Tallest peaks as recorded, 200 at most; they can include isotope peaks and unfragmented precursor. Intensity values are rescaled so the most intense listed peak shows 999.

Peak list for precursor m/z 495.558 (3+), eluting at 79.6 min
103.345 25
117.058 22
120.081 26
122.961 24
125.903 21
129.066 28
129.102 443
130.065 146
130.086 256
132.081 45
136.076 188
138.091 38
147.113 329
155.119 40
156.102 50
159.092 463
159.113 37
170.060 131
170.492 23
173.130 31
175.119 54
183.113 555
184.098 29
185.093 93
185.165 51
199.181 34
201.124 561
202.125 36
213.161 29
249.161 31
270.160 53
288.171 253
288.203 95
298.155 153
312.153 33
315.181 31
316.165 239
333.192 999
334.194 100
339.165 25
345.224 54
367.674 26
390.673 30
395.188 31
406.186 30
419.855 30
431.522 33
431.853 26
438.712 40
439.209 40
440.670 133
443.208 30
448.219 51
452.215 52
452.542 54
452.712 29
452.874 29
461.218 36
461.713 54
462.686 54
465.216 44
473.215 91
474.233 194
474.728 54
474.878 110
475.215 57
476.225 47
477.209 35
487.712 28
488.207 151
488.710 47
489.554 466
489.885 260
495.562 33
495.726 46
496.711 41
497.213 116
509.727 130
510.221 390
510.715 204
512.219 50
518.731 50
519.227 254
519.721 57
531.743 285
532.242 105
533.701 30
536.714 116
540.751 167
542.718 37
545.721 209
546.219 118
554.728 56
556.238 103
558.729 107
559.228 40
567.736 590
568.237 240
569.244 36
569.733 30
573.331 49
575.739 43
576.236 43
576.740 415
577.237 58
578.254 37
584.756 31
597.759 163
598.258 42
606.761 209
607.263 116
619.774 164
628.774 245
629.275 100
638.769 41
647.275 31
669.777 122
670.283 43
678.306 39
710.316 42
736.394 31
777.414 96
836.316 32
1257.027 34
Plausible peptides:
1. EVTTTPLAADDWK, carrying a calcium ion in place of two protons (+37.947 Da) at an undetermined site, fairly high, 90%
Precursor neutral mass: 1483.652 Da
Peak labels:
y(1)-18: 129.102
y(1)-17: 130.086
y(1): 147.113
imm W: 159.092
a(2): 201.124
a(2) isotope: 202.125
b(3)-18: 312.153
y(2)-18: 315.181
y(2)-17: 316.165
y(2): 333.192
y(2) isotope: 334.194
y(3): 448.219
y(12)^3: 452.542
y(12)^3 isotope: 452.874
y(8)^2: 477.209
precursor-18^3: 489.554
precursor-18^3 isotope: 489.885
y(9)-18^2: 518.731
y(10)-17^2: 569.733
y(10)^2: 578.254
y(11)-18^2: 619.774
y(11)^2: 628.774
y(11)^2 isotope: 629.275
y(12)^2: 678.306

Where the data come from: The study covers Escherichia coli and Bacillus subtilis subsp. subtilis 6051-HGW. The peptides come from proteins digested with trypsin. Spectra were acquired by HCD fragmentation; the instrument was Q Exactive Plus.